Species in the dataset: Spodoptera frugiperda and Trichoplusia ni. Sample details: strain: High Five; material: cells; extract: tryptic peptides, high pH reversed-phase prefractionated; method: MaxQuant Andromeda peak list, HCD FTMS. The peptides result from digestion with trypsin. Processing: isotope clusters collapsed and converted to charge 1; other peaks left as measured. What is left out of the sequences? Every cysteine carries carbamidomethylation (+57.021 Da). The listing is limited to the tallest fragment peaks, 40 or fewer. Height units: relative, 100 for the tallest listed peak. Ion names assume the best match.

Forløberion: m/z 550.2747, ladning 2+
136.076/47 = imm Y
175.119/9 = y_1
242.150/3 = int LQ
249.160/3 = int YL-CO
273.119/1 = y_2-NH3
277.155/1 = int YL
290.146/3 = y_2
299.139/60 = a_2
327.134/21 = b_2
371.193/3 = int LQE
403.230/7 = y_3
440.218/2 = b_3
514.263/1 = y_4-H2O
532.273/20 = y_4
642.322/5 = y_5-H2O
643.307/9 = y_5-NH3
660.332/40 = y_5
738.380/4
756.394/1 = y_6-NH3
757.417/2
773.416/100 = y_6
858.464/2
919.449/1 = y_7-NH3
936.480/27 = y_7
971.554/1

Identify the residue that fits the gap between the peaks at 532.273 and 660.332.
Spacing 128.059 -> glutamine (Q), residue mass 128.059.

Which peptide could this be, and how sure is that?
YYLQEIDR (confidence 99%)

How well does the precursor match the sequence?
The error is +0.2 ppm relative to the theoretical m/z of 550.2746.